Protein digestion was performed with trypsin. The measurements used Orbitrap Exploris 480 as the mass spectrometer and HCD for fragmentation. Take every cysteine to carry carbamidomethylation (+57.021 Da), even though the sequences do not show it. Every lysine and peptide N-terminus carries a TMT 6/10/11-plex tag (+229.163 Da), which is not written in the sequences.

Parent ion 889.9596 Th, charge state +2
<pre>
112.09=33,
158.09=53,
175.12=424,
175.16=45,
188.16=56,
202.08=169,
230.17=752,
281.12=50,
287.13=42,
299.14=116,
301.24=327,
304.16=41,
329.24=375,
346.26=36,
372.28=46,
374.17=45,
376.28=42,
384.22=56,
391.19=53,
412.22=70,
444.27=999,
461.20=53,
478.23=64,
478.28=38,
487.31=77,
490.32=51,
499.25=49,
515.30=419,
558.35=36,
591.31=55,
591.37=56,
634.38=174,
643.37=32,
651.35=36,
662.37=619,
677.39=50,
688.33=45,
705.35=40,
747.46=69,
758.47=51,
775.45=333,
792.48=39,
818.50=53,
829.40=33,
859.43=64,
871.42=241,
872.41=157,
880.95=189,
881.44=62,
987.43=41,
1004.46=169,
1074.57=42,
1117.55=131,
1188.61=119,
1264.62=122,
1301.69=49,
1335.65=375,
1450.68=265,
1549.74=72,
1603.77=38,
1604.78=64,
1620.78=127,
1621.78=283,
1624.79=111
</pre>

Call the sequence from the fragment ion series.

Neutral precursor mass: 1777.905 Da, from m/z 889.9596 at charge 2+.

Reading from the C-terminal end, the y series starts at water plus a proton (19.018):
y1 175.12: +156.10 = R
y2 304.16: +129.04 = E
y3 391.19: +87.03 = S
y4 478.23: +87.04 = S
y5 591.31: +113.08 = L/I
y6 705.35: +114.04 = N
y(n) 1004.46: +299.11 = residues not identified by this step
y(n) 1117.55: +113.09 = L/I
y(n) 1264.62: +147.07 = F
y(n) 1335.65: +71.03 = A
y(n) 1450.68: +115.03 = D
Intact peptide (MH+) less the final y ion: 328.23 = V with the terminal +229.16

b-ion ladder, read starting at the N-terminus, from a single proton (1.007):
b1 329.24: +328.23 = V with the terminal +229.16
b2 444.27: +115.03 = D
b3 515.30: +71.03 = A
b4 662.37: +147.07 = F
b5 775.45: +113.08 = L/I
b(n) 1074.57: +299.12 = residues not identified by this step
b(n) 1188.61: +114.04 = N
b(n) 1301.69: +113.08 = L/I

Sequence with mass gaps: VDAFL[gap 299.12]NLSSER. Leu and Ile weigh the same, so both are written L.

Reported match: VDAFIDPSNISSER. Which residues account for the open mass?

299.12 = DPS (calculated 299.112)
The peptide's calculated mass is 1777.905 Da.

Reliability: 99%
What each peak is: immonium R-NH3 = 112.09, y(1)-NH3 = 158.09, y(1) = 175.12, cleaved tag = 230.17, int. PSN-H2O = 281.12, y(2)-NH3 = 287.13, int. PSN = 299.14, a(1) = 301.24, y(2) = 304.16, b(1) = 329.24, y(3)-NH3 = 374.17, y(3) = 391.19, int. PSNI = 412.22, b(2) = 444.27, y(4)-NH3 = 461.20, y(4) = 478.23, a(3) = 487.31, int. PSNIS = 499.25, b(3) = 515.30, y(5) = 591.31, a(4) = 634.38, b(4) = 662.37, y(6)-NH3 = 688.33, y(6) = 705.35, a(5) = 747.46, b(5) = 775.45, y(8)-H2O = 871.42, y(8)-NH3 = 872.41, precursor-H2O^2 = 880.95, precursor-NH3^2 = 881.44, y(9)-NH3 = 987.43, y(9) = 1004.46, b(8) = 1074.57, y(10) = 1117.55, b(9) = 1188.61, y(11) = 1264.62, b(10) = 1301.69, y(12) = 1335.65, y(13) = 1450.68